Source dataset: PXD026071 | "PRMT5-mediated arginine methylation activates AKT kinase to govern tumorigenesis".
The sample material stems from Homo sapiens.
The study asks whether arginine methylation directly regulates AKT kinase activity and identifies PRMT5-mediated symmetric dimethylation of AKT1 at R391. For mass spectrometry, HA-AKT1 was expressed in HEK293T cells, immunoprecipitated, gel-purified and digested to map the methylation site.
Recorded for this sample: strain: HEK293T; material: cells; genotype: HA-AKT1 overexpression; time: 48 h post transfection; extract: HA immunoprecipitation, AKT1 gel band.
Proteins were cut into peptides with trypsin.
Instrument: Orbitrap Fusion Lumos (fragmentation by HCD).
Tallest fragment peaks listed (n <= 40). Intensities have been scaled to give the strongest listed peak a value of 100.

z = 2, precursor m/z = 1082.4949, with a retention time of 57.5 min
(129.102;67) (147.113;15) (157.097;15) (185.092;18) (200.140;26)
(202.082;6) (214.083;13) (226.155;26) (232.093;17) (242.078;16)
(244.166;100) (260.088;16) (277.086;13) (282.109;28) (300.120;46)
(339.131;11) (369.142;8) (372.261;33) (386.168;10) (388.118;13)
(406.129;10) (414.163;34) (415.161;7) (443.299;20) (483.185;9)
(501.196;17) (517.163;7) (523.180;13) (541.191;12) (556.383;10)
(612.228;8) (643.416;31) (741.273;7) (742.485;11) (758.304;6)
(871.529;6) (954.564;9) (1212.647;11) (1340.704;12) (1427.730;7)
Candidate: (+27.99)-SGSPSDNSGAEEM(+15.99)EVSLAKPK, 0.35
Neutral mass: 2162.975 Da
Matched peaks: 129.102 is y1-H2O, 147.113 is y1, 157.097 is internal-SP-CO, 185.092 is internal-SP, 200.140 is internal-AK, 202.082 is internal-NS, 226.155 is y2-H2O, 232.093 is a3, 242.078 is b3-H2O, 244.166 is y2, 260.088 is b3, 277.086 is internal-EM(+15.99), 282.109 is internal-PSD-H2O, 300.120 is internal-PSD, 339.131 is b4-H2O, 372.261 is y3, 388.118 is internal-EEM(+15.99)-H2O, 406.129 is internal-EEM(+15.99), 414.163 is internal-PSDN, 443.299 is y4, 501.196 is internal-PSDNS, 541.191 is b6-H2O, 556.383 is y5, 643.416 is y6, 742.485 is y7, 871.529 is y8, 954.564 is y9-CH4SO, 1212.647 is y11-CH4SO, 1340.704 is y13-CH4SO